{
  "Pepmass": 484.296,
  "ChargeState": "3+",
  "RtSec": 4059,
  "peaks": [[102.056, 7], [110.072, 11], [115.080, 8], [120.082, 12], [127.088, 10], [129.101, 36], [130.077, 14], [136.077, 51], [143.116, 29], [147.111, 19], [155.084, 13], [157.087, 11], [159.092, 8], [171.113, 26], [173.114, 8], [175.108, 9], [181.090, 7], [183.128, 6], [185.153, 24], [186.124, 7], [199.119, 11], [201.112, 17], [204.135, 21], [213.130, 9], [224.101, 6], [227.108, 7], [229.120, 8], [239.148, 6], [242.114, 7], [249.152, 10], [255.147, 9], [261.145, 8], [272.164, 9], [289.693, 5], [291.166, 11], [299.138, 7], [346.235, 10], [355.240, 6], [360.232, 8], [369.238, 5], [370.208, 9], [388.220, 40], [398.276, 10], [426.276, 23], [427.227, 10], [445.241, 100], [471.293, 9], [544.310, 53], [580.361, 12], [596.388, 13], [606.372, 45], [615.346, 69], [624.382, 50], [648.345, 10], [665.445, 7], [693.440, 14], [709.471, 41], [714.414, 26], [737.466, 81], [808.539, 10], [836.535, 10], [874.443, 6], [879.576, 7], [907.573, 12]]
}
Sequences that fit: {"VRGIPTLVAVGPSGK": "99%"}
Chemical formula: C65H115N19O18
Monoisotopic mass: 1449.8667 Da
Bonds covered: 9 of 14
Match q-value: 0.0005
Residues whose order the peaks leave open: V1-T6
What each peak is:
ion	m/z
y1-H2O	129.101
y1	147.111
int(GI)	171.113
y2-H2O	186.124
y2	204.135
int(GPS-H2O)	224.101
b2-NH3	239.148
int(GPS)	242.114
y3	291.166
b7-H2O 2+	360.232
b7 2+	369.238
y4-H2O	370.208
y4	388.220
y5-H2O	427.227
y5	445.241
y6	544.310
a6	596.388
b6-H2O	606.372
y7	615.346
b6	624.382
a7	709.471
y8	714.414
b7	737.466
a8	808.539
b8	836.535
a9	879.576
b9	907.573

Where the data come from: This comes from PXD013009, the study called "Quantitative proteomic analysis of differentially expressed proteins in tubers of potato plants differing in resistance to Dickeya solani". Sampled organism(s): Solanum tuberosum. The digestion used trypsin. Measured on Q Exactive.